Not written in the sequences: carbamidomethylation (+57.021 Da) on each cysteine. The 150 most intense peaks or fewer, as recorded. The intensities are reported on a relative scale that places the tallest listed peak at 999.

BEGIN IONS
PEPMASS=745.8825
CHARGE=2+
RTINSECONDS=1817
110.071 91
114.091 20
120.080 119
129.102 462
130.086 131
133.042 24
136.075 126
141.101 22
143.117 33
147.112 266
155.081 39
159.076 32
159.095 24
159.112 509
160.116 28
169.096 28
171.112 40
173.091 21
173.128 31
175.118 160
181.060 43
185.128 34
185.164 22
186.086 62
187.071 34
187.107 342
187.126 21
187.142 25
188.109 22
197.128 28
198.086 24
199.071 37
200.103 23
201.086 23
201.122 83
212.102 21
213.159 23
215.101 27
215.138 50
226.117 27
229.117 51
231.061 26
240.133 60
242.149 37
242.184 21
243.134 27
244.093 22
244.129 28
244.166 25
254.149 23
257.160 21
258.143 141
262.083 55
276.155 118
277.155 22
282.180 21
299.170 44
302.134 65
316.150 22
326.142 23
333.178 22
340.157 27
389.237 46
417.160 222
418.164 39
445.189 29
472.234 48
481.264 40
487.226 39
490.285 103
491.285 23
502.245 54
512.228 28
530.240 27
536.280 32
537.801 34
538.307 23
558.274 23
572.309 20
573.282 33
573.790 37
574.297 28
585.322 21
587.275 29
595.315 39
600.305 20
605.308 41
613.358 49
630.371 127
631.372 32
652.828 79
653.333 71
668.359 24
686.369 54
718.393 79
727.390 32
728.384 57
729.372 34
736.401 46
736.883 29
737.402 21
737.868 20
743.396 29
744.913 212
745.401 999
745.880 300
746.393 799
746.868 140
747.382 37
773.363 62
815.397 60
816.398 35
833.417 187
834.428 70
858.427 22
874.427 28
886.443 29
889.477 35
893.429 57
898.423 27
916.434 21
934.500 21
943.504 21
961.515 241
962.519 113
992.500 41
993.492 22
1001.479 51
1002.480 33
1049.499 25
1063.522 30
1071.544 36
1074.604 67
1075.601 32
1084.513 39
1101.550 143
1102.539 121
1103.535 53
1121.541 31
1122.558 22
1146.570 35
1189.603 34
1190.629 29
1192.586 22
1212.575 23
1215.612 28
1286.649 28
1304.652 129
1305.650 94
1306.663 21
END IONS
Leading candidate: SVDDIKDLDTLEK - firm
Chemical formula: C63H107N15O26 | Calculated mass: 1489.7512 Da | Share of listed intensity explained: 48% | Bonds covered: 11 of 12 | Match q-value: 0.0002 | Measured neutral mass: 1489.750 Da | Order not fixed by the main ion series: S1-V2
Labelled peaks: y(1)-H2O = 129.102 | y(1)-NH3 = 130.086 | y(1) = 147.112 | a(2) = 159.112 | a(2) M+1 = 160.116 | b(2)-H2O = 169.096 | b(2) = 187.107 | int. TL-CO = 187.142 | b(2) M+1 = 188.109 | int. TL-H2O = 197.128 | int. DI-CO = 201.122 | int. VD = 215.101 | int. TL = 215.138 | int. DI = 229.117 | int. DD = 231.061 | int. IK = 242.184 | int. LE = 243.134 | int. KD = 244.129 | y(2)-H2O = 258.143 | y(2) = 276.155 | b(3) = 302.134 | y(3) = 389.237 | b(4) = 417.160 | b(4) M+1 = 418.164 | int. DLDT = 445.189 | int. DDIK = 472.234 | y(8)++ = 481.264 | y(4) = 490.285 | y(4) M+1 = 491.285 | a(5) = 502.245 | b(5)-H2O = 512.228 | b(5) = 530.240 | y(9)++ = 537.801 | y(9)++ M+1 = 538.307 | y(10)++ = 595.315 | y(5) = 605.308 | y(11)++ = 652.828 | y(11)++ M+1 = 653.333 | y(6) = 718.393 | prec-H2O++ = 736.883 | prec++ = 745.880 | b(7) = 773.363 | y(7) = 833.417 | y(7) M+1 = 834.428 | b(8) = 886.443 | y(8)-H2O = 943.504 | y(8) = 961.515 | y(8) M+1 = 962.519 | b(9) = 1001.479 | b(9) M+1 = 1002.480 | y(9) = 1074.604 | y(9) M+1 = 1075.601 | b(10)-H2O = 1084.513 | b(11) = 1215.612 | y(11)-H2O = 1286.649 | y(11) = 1304.652 | y(11) M+1 = 1305.650 | y(11) M+2 = 1306.663

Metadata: Conditions of this sample: organism: human gut metagenome; material: feces (ex vivo cultured gut microbiota). Protease: trypsin. Tandem mass spectra were obtained on Orbitrap Exploris 480 by means of HCD fragmentation.